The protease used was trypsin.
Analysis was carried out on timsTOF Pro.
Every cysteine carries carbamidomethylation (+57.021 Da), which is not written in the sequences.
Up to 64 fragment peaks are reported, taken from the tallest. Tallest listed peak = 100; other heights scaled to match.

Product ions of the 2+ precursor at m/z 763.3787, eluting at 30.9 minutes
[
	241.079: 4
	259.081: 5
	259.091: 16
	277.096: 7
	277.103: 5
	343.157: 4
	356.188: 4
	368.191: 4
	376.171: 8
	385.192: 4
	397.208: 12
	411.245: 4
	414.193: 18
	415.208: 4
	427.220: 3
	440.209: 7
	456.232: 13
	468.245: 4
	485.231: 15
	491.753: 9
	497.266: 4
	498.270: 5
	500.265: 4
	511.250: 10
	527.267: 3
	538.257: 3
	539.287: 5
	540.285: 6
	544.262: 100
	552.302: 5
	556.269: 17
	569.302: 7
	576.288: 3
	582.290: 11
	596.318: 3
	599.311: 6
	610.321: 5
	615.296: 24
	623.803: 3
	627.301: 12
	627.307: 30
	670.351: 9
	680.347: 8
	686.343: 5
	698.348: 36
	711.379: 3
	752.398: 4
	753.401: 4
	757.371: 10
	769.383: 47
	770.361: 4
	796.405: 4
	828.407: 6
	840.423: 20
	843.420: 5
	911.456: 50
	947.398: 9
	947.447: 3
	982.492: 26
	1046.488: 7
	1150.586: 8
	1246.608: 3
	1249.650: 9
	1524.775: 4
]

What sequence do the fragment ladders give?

The 2+ precursor at m/z 763.3787 corresponds to a neutral mass of 1524.743 Da.

y series, read from the C-terminus, starting from water plus a proton (19.018):
y2 277.103: +258.085 = maybe E + E
y3 376.171: +99.068 = V
y5 544.262: +168.091 = perhaps A + P (order unknown)
y6 615.296: +71.034 = A
y7 686.343: +71.047 = A
y8 757.371: +71.028 = A
y9 828.407: +71.036 = A
From the last y ion to the intact peptide (MH+): 697.34 = a gap, left open

b series, read from the N-terminus, beginning at a proton (1.007):
b? 414.193: +413.186 = a gap, left open
b? 485.231: +71.038 = A
b? 556.269: +71.038 = A
b? 627.307: +71.038 = A
b? 698.348: +71.041 = A
b? 769.383: +71.035 = A
b? 840.423: +71.040 = A
b? 911.456: +71.033 = A
b? 982.492: +71.036 = A
b? 1150.586: +168.094 = perhaps A + P (order unknown)
b? 1249.650: +99.064 = V
MH+ - H2O - last b ion: 258.09 = maybe E + E

The steps fix <413.186>AAAAAAAA<168.094>V<258.085>, where a mass stands for residues that they leave open.

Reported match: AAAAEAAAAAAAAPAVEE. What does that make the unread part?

413.186 Da is AAAAE, whose residues add up to 413.191.
168.094 Da is PA, whose residues add up to 168.090.
258.085 Da is EE, whose residues add up to 258.085.
The peptide's calculated mass is 1524.742 Da.

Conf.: near certain, 99%
Peak identities: 259.091 [y2-H2O], 277.103 [y2], 376.171 [y3], 397.208 [int(PAVE)], 414.193 [b5], 485.231 [b6], 538.257 [b7-H2O], 544.262 [y5], 556.269 [b7], 599.311 [a8], 615.296 [y6], 627.307 [b8], 670.351 [a9], 686.343 [y7], 698.348 [b9], 757.371 [y8], 769.383 [b10], 828.407 [y9], 840.423 [b11], 911.456 [b12], 982.492 [b13], 1150.586 [b15], 1249.650 [b16]